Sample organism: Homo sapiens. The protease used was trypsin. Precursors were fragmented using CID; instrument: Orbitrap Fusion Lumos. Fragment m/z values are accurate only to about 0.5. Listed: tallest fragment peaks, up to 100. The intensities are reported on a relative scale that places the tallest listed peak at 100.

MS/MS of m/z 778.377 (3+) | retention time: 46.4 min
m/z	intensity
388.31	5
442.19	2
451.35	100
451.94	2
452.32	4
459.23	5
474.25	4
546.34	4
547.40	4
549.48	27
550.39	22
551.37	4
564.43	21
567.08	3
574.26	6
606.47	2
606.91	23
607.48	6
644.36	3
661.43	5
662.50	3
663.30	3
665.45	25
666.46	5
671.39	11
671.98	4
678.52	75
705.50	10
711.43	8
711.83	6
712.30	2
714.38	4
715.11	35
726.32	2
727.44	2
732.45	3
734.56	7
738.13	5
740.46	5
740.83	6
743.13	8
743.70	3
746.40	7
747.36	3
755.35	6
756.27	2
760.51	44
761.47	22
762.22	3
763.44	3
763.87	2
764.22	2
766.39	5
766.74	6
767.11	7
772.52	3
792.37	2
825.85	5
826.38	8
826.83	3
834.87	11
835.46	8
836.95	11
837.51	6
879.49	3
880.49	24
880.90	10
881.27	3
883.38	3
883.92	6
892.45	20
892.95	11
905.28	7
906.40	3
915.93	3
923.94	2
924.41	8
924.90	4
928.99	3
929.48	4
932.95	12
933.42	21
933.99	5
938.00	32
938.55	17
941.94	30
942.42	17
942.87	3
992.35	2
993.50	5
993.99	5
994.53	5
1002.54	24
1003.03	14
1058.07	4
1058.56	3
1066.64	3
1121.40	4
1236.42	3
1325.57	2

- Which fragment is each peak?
  451.35  y1
665.45  y3
549.48  y4^2
606.91  y5^2
671.39  y6^2
715.11  y7^2
836.95  y9^2
880.49  y10^2
938.00  y11^2
1002.54  y12^2
459.23  b4
574.26  b5
905.28  b8
992.35  b9
1121.40  b10
1236.42  b11
834.87  b12^2
892.45  b13^2
941.94  b14^2
932.95  b14-18^2
666.46  y3 M+1
906.40  b8 M+1

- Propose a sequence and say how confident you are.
  NSQEDSEDSEDK(tmtpro)DVK(tmtpro), probability 99%